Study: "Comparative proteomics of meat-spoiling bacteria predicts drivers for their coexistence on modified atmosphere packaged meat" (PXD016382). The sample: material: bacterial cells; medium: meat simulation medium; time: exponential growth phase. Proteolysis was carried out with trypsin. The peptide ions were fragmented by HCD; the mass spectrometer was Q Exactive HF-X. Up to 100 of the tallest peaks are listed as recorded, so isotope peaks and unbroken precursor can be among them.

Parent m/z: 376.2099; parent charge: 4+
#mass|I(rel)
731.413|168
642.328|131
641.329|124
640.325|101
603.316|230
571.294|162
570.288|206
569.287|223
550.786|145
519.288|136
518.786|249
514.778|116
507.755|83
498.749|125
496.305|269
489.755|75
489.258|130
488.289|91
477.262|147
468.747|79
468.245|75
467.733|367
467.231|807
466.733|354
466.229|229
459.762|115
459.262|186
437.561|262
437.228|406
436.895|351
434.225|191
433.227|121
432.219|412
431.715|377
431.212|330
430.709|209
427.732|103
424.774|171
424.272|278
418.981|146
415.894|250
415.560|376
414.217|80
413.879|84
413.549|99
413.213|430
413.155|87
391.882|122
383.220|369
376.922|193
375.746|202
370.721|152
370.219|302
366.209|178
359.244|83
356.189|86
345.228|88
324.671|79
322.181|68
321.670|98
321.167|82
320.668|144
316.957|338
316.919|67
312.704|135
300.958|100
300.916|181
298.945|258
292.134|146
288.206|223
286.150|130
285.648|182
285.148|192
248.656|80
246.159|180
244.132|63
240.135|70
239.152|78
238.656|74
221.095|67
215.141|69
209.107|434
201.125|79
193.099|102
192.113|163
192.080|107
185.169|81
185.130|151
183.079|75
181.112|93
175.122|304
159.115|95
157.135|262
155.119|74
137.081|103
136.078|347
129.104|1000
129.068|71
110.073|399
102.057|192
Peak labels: immonium E 102.057, y1 175.122, b2-H2O 239.152, b2-NH3 240.135, y2 288.206, y3 359.244, y6++ 366.209, y8++ 459.262, y8++ 13C 459.762, y4 488.289, y9-H2O++ 514.778, y5 603.316, y6 731.413
Peptide: KQAQESVKDEAIR (0.90)
Mass error: +13.9 ppm
Intensity explained: 11%
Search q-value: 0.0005
Protein: Small ribosomal subunit protein uS2 (rpsB, A0A1D2K665)
Location: 74-86
Taxon: Brochothrix thermosphacta
Neutral mass: 1500.810 Da
Order not shown by the fragments: K1-E5, S6-V7